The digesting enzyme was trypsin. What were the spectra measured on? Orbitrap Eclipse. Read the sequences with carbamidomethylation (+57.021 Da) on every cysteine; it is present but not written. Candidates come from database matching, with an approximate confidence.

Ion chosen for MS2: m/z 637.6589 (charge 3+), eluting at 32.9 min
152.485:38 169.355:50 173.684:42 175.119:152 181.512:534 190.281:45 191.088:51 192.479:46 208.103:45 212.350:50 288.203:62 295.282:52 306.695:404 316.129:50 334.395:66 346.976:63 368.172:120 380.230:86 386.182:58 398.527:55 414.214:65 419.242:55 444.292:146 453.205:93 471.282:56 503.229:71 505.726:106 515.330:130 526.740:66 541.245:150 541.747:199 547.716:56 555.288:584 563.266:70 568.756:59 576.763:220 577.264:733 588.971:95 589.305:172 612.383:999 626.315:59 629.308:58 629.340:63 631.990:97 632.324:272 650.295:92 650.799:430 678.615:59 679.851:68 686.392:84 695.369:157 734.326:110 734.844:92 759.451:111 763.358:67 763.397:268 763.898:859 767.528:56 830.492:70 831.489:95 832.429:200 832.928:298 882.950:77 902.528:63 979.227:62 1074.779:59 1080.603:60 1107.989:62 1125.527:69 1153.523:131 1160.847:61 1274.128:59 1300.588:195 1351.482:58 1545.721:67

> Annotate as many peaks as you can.
175.119 -> y1 +R, 288.203 -> y2 +L, 444.292 -> y4 +GV, 515.330 -> y5 +A, 612.383 -> y6 +P, 306.695 -> y6^2, 759.451 -> y7 +F, 380.230 -> y7^2, 830.492 -> y8 +A, 763.397 -> y14^2, 386.182 -> b3 +FTH, 505.726 -> b8^2, 541.245 -> b9^2 +A, 576.763 -> b10^2 +A, 650.295 -> b11^2 +F, 368.172 -> b3-H2O, 631.990 -> precursor-NH3^3, 541.747 -> b9^2 M+1

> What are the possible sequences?
#1 FTHHDRSEAAFPAGVLR, very strong

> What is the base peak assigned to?
Peak m/z 612.383 -> y6: the last 6 residues (PAGVLR), charge 1+.

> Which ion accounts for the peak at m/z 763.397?
Ion: y14^2. m/z: 763.397. Corresponds to the last 14 residues (HDRSEAAFPAGVLR), charge 2+.

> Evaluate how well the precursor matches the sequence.
m/z (calc) = 637.6589; error = +0.1 ppm.

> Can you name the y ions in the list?
y1, y2, y4, y5, y6, y7, y8 and y14.